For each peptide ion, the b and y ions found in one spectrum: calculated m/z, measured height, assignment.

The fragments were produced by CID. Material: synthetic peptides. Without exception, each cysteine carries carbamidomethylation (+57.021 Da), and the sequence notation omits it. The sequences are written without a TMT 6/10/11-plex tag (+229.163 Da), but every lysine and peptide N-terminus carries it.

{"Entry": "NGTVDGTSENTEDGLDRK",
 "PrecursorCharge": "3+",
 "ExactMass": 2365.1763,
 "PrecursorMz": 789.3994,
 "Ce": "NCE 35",
 "MZ": [266.692, 324.206, 344.213, 376.276, 401.235, 409.258, 466.772, 502.282, 531.293, 532.377, 581.817, 601.351, 638.838, 647.404, 703.360, 716.378, 746.876, 773.399, 817.509, 825.910, 874.447, 883.424, 932.536, 932.958, 983.482, 1011.992, 1061.579, 1090.521, 1204.564, 1276.669, 1405.712, 1434.655, 1492.744, 1549.682, 1650.813, 1834.814],
 "y": [20, 1, 6, 14, 2, 100, 11, 8, 1, 7, 4, 12, 14, 1, 7, 62, 17, 7, 17, 92, 6, 10, 5, 6, 2, 22, 1, 11, 2, 2, 2, 2, 1, 18, 2, 6],
 "label": ["y2++", "y3++", "b1+", "y1+", "b2+", "y5++", "y6++", "b3+", "y7++", "y2+", "y8++", "b4+", "y9++", "y3+", "y10++", "b5+", "y11++", "b6+", "y5+", "y13++", "b7+", "y14++", "y6+", "y15++", "y16++", "y17++", "y7+", "b9+", "b10+", "y9+", "y10+", "b12+", "y11+", "b13+", "y13+", "b16+"]}

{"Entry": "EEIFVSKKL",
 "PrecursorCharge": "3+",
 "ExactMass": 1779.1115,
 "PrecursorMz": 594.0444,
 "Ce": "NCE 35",
 "MZ": [359.213, 488.255, 489.360, 516.863, 590.397, 601.339, 646.387, 646.939, 711.460, 748.408, 846.618, 847.476, 933.650, 934.508, 1032.718, 1179.786, 1291.766],
 "y": [31, 61, 34, 38, 3, 27, 28, 70, 100, 55, 7, 26, 22, 10, 7, 5, 1],
 "label": ["b1+", "b2+", "y2+", "y5++", "y6++", "b3+", "b7++", "y7++", "y8++", "b4+", "y3+", "b5+", "y4+", "b6+", "y5+", "y6+", "b7+"]}

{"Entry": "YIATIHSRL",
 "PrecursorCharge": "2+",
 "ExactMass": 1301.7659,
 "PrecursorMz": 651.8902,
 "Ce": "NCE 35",
 "MZ": [375.235, 393.234, 464.776, 506.318, 508.292, 512.294, 577.355, 586.343, 625.378, 678.402, 726.426, 791.486, 797.463, 910.547, 928.545, 1015.577],
 "y": [5, 24, 11, 19, 11, 11, 24, 100, 8, 11, 11, 16, 27, 30, 5, 3],
 "label": ["y3+", "b1+", "b6++", "b2+", "b7++", "y4+", "b3+", "b8++", "y5+", "b4+", "y6+", "b5+", "y7+", "y8+", "b6+", "b7+"]}

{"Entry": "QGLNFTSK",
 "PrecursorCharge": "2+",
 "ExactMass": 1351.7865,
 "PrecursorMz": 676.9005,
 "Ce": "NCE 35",
 "MZ": [358.229, 376.276, 415.250, 463.308, 498.290, 528.334, 564.355, 642.377, 711.424, 789.446, 825.467, 890.493, 938.551, 977.525, 995.572],
 "y": [57, 30, 24, 40, 7, 52, 47, 42, 33, 34, 70, 26, 16, 14, 100],
 "label": ["b1+", "y1+", "b2+", "y2+", "y7++", "b3+", "y3+", "b4+", "y4+", "b5+", "y5+", "b6+", "y6+", "b7+", "y7+"]}

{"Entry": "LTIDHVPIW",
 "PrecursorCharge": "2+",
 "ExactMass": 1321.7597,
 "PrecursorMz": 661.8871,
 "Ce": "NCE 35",
 "MZ": [205.097, 318.181, 343.254, 405.240, 415.234, 440.240, 444.302, 454.774, 490.764, 503.300, 514.302, 557.386, 559.842, 651.361, 672.413, 766.388, 809.472, 908.540, 980.520, 1118.677],
 "y": [2, 3, 2, 7, 46, 1, 2, 12, 2, 16, 4, 7, 30, 2, 10, 2, 12, 100, 1, 1],
 "label": ["y1+", "y2+", "b1+", "b5++", "y3+", "y7++", "b2+", "b6++", "y8++", "b7++", "y4+", "b3+", "b8++", "y5+", "b4+", "y6+", "b5+", "b6+", "y8+", "b8+"]}